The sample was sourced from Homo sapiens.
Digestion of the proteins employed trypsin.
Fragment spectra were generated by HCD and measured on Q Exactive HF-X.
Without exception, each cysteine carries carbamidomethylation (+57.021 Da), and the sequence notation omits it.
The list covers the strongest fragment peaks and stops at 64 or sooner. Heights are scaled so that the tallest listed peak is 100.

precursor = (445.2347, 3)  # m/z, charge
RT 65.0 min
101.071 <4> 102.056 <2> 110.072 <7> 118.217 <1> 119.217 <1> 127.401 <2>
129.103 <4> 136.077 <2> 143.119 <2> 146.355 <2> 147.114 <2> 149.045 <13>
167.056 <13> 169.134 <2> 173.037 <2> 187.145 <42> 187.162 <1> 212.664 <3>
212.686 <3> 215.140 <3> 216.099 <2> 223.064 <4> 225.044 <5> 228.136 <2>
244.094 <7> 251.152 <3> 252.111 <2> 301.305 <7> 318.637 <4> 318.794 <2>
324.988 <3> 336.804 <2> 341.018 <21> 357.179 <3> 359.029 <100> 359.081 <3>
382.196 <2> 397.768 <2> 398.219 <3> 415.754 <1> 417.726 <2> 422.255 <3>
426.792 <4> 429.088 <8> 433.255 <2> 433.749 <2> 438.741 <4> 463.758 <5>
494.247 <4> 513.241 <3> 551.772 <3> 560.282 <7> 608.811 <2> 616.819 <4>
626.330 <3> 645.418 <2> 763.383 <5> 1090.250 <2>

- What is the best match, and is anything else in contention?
  TLNELHLDHNK, 0.99

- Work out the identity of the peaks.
  102.06 -> Imm-E | 110.07 -> Imm-H | 129.10 -> y1-H2O | 147.11 -> y1 | 187.15 -> a2 | 215.14 -> b2 | 357.18 -> int. LNE | 382.20 -> y6++ | 398.22 -> y3 | 438.74 -> y7++ | 494.25 -> y8-H2O++ | 513.24 -> y4 | 551.77 -> y9-NH3++ | 560.28 -> y9++ | 616.82 -> y10++ | 626.33 -> y5 | 763.38 -> y6

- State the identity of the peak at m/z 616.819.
  Identity of m/z 616.819: y10++ - the last 10 residues (LNELHLDHNK), charge 2+.

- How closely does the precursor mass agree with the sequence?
  We calculate m/z 445.2335, so the error is +2.7 ppm.

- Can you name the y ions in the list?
  y1, y3, y4, y5, y6, y7, y9 and y10.